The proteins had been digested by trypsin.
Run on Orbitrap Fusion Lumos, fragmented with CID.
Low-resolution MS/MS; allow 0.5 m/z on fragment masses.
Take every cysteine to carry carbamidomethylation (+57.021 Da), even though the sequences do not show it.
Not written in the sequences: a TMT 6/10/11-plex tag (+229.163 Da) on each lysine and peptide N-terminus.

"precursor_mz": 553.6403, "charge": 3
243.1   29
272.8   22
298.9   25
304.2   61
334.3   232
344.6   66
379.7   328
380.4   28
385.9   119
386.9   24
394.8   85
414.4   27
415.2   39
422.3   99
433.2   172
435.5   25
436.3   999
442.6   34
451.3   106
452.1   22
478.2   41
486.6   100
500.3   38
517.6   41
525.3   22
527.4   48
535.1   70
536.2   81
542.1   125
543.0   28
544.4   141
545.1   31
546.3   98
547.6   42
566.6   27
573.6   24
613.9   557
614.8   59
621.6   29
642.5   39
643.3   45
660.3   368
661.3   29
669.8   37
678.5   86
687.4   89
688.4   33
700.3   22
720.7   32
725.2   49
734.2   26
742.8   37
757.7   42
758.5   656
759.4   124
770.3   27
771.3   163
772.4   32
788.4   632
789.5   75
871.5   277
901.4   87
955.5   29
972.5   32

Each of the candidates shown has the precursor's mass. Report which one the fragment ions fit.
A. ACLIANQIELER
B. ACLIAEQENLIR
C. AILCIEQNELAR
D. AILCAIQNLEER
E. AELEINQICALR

D, namely AILCAIQNLEER. Looking at matched b and y ions, we get 9 for A, 9 for B, 6 for C, 16 for D and 2 for E.

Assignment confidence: 0.99
Annotation:
304.2,y2
379.7,b5 2+
385.9,y6-H2O 2+
394.8,y6 2+
414.4,b2
415.2,y3-H2O
433.2,y3
436.3,b6 2+
451.3,y7 2+
486.6,y8 2+
500.3,b7 2+
527.4,b3
546.3,y4
613.9,b9 2+
643.3,y5-NH3
660.3,y5
661.3,y5 13C
678.5,b10 2+
687.4,b4
688.4,b4 13C
758.5,b5
759.4,b5 13C
770.3,y6-H2O
771.3,y6-NH3
772.4,y6-NH3 13C
788.4,y6
789.5,y6 13C
871.5,b6
901.4,y7
972.5,y8